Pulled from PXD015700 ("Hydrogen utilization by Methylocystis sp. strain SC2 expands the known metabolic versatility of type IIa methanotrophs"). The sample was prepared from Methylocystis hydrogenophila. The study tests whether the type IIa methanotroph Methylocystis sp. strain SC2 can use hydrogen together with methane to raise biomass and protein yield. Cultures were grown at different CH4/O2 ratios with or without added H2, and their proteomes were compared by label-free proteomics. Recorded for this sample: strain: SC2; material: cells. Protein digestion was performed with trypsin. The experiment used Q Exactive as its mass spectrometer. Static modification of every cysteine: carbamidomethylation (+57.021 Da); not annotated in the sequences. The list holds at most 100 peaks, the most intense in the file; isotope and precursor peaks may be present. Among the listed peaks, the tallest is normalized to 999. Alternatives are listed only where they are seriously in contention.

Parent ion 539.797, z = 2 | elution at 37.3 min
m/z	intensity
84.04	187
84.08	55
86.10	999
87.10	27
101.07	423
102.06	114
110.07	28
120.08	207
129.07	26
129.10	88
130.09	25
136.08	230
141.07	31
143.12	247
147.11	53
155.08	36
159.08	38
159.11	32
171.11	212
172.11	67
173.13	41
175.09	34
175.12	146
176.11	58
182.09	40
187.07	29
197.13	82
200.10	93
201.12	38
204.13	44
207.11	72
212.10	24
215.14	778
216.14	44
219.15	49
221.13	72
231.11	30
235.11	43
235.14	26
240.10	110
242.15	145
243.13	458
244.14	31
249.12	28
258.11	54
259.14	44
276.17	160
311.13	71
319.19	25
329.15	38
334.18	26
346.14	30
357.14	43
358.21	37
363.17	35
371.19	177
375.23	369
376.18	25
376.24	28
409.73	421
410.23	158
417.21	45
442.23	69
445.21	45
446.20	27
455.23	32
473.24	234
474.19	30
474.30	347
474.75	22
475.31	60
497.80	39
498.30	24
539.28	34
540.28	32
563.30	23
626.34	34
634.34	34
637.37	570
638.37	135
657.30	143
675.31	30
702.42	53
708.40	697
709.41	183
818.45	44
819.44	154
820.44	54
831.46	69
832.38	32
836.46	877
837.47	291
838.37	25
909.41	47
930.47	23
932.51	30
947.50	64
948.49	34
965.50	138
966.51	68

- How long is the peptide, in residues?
  Its length is 9 residues.

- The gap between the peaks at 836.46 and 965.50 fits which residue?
  The match is glutamate (E): gap 129.04, residue mass 129.04.

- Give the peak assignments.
  175.12 y1 +R, 276.17 y2 +T, 375.23 y3 +V, 474.30 y4 +V, 637.37 y5 +Y, 319.19 y5^2, 708.40 y6 +A, 836.46 y7 +Q, 965.50 y8 +E, 243.13 b2 +LE, 371.19 b3 +Q, 442.23 b4 +A, 259.14 y2-NH3, 358.21 y3-NH3, 818.45 y7-H2O, 819.44 y7-NH3, 409.73 y7-H2O^2, 947.50 y8-H2O, 474.75 y8-NH3^2, 215.14 a2, 172.11 int(QA-CO), 173.13 int(VT-CO), 200.10 int(QA), 201.12 int(VT), 207.11 int(AY-CO), 235.11 int(AY), 240.10 int(EQ-H2O), 258.11 int(EQ), 311.13 int(EQA-H2O), 329.15 int(EQA), 334.18 int(AYV), 363.17 int(QAY), 84.04 imm(E-H2O), 86.10 imm(L/I), 101.07 imm(Q), 102.06 imm(E), 136.08 imm(Y), 87.10 imm(L/I)+i, 216.14 a2+i, 244.14 b2+i, 376.24 y3+i, 410.23 y7-H2O^2+i, 475.31 y4+i, 638.37 y5+i, 709.41 y6+i, 820.44 y7-NH3+i, 837.47 y7+i, 966.51 y8+i

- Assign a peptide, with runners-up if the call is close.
  LEQAYVVTR (99%)